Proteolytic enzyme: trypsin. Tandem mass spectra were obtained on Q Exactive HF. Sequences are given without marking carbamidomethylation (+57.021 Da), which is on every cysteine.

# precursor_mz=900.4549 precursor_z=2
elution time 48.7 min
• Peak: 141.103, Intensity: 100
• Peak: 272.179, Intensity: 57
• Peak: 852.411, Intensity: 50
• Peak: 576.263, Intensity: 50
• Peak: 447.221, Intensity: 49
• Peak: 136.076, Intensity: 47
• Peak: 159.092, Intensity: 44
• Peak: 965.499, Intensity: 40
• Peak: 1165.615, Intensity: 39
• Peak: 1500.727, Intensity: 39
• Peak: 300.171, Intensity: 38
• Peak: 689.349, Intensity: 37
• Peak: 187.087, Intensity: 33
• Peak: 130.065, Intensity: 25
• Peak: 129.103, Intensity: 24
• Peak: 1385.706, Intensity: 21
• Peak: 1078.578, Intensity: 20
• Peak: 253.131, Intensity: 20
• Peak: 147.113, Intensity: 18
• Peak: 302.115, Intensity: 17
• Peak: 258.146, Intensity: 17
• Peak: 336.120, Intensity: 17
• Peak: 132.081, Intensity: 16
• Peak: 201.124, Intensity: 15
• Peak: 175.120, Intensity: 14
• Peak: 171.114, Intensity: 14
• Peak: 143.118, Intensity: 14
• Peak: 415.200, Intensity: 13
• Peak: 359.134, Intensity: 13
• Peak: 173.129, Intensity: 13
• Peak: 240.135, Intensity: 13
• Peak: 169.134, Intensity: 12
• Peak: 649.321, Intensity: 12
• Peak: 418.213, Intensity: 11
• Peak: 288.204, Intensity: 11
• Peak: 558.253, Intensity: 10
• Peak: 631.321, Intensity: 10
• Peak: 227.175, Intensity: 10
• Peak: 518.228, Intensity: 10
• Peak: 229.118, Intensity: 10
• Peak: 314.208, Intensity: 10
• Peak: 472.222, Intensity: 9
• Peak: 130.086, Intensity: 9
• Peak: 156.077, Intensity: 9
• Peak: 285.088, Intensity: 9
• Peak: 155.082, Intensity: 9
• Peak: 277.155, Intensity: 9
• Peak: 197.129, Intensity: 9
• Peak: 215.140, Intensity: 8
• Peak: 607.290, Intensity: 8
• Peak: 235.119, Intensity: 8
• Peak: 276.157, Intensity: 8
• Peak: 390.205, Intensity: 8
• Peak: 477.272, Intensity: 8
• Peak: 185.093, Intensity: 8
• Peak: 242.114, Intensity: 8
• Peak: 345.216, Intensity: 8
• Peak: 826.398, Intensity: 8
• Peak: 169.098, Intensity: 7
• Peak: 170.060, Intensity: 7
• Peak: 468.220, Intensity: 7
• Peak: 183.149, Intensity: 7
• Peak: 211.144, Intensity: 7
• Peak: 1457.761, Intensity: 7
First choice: LWDGYSLLYIEGNEK (confidence 99%)
PTMs: none | Formula: C84H122N18O26 | Calculated mass: 1798.8778 Da | Mass error: +9.7 ppm | Share of listed intensity explained: 62% | Backbone bonds with an ion: 13 of 14 | Observed mass: 1798.895 Da
Fragment matches:
129.103: y1-18
130.086: y1-17
136.076: imm(Y)
147.113: y1
159.092: imm(W)
173.129: SL-28 internal
201.124: SL internal
227.175: LL internal
258.146: y2-18
272.179: a2
276.157: y2
277.155: LY internal
300.171: b2
302.115: WD internal
314.208: SLL internal
336.120: DGY internal
359.134: WDG internal
390.205: y3
415.200: b3
447.221: y4
472.222: b4
477.272: YSLL internal
558.253: y5-18
576.263: y5
689.349: y6
852.411: y7
965.499: y8
1078.578: y9
1165.615: y10
1385.706: y12
1500.727: y13